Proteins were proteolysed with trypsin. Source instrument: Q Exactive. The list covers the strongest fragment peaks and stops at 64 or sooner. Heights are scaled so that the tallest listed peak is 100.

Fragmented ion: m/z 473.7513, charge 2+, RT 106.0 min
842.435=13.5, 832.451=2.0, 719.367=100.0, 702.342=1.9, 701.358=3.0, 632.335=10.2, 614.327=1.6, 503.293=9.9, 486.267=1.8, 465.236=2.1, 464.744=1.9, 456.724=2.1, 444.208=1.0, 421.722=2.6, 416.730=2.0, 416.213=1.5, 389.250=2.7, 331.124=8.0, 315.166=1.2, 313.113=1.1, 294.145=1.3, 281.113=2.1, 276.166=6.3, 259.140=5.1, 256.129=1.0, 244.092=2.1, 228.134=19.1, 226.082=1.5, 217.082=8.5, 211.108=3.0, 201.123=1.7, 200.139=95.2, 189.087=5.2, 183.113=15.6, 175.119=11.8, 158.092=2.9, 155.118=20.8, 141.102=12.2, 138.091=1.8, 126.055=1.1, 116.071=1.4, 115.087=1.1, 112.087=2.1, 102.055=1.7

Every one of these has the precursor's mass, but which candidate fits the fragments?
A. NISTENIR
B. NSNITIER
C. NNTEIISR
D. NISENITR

NISENITR, labeled D.

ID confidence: 99%
Assignments:
  102.055 immonium E
  112.087 immonium R-NH3
  158.092 y1-NH3
  175.119 y1
  183.113 internal-IS-H2O
  189.087 internal-SE-CO
  200.139 a2
  201.123 internal-IS
  211.108 b2-NH3
  217.082 internal-SE
  226.082 internal-EN-H2O
  228.134 b2
  244.092 internal-EN
  259.140 y2-NH3
  276.166 y2
  313.113 internal-SEN-H2O
  315.166 b3
  331.124 internal-SEN
  389.250 y3
  416.213 a4
  416.730 y7^2
  444.208 b4
  464.744 precursor-H2O^2
  465.236 precursor-NH3^2
  486.267 y4-NH3
  503.293 y4
  614.327 y5-H2O
  632.335 y5
  701.358 y6-H2O
  702.342 y6-NH3
  719.367 y6
  832.451 y7